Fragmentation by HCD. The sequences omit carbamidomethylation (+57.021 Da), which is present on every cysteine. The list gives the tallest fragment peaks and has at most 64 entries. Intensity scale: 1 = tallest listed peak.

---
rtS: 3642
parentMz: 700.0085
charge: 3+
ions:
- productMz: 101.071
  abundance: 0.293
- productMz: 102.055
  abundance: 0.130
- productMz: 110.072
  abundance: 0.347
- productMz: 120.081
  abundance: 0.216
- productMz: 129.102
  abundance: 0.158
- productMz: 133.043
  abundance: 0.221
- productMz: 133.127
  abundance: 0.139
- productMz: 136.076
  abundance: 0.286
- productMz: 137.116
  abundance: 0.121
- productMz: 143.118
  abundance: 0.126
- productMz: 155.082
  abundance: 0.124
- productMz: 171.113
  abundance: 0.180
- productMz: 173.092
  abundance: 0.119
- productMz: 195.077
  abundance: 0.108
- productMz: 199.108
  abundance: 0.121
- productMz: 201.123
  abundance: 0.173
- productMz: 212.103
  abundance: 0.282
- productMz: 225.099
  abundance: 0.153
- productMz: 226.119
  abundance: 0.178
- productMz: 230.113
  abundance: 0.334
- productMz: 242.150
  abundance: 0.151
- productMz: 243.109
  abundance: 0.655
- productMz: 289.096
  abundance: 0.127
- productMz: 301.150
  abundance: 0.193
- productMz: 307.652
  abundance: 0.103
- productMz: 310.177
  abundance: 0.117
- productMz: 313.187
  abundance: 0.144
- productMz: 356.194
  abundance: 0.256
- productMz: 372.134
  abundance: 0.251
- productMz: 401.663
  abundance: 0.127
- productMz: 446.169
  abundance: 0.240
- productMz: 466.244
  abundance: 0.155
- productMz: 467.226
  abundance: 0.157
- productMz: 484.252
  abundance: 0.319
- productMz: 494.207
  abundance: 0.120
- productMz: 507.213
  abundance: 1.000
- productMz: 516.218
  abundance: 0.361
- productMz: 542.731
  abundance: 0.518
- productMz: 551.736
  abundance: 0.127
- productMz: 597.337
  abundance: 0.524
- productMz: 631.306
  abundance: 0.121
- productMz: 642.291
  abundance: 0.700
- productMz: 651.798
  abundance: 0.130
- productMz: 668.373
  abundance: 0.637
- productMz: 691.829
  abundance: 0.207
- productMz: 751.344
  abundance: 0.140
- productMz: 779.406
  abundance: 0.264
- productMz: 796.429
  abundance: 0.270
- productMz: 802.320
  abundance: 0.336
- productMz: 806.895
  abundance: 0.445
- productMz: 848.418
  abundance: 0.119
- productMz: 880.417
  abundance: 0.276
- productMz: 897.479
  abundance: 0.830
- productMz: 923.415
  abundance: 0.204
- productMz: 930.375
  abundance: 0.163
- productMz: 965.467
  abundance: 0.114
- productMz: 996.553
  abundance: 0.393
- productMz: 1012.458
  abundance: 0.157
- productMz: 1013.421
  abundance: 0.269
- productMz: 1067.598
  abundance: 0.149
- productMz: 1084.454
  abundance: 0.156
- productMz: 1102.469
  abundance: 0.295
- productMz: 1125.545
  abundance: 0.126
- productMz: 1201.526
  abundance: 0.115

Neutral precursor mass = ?
2097.004 Da, the result of (m/z minus 1.00728) times 3.

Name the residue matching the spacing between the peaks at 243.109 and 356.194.
The interval measures 113.085 and matches leucine or isoleucine (L/I), residue mass 113.084.

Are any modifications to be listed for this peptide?
No modifications to list.

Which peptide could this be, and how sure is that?
TPSCPVCQTAVTQAIQIHS (0.98)

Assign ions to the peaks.
243.109,y(2)
356.194,y(3)
484.252,y(4)
597.337,y(5)
668.373,y(6)
796.429,y(7)
897.479,y(8)
996.553,y(9)
1067.598,y(10)
199.108,b(2)
446.169,b(4)
642.291,b(6)
802.320,b(7)
930.375,b(8)
1102.469,b(10)
1201.526,b(11)
225.099,y(2)-H2O
466.244,y(4)-H2O
467.226,y(4)-NH3
779.406,y(7)-NH3
1013.421,b(9)-H2O
1084.454,b(10)-H2O
171.113,a(2)
155.082,internal TA-H2O
173.092,internal TA
201.123,internal VT
212.103,internal QT-H2O
230.113,internal QT
242.150,internal IQ
289.096,internal CQ
301.150,internal QTA
313.187,internal QAI
101.071,immonium Q
110.072,immonium H
133.043,immonium C(cam)

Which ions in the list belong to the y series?
y2, y3, y4, y5, y6, y7, y8, y9 and y10.

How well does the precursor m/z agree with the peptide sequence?
Error +2.6 ppm vs. calculated m/z 700.0067.

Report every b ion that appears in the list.
b2, b4, b6, b7, b8, b10 and b11.

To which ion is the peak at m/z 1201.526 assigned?
At m/z 1201.526: b(11), corresponding to the first 11 residues (TPSCPVCQTAV), charge 1+.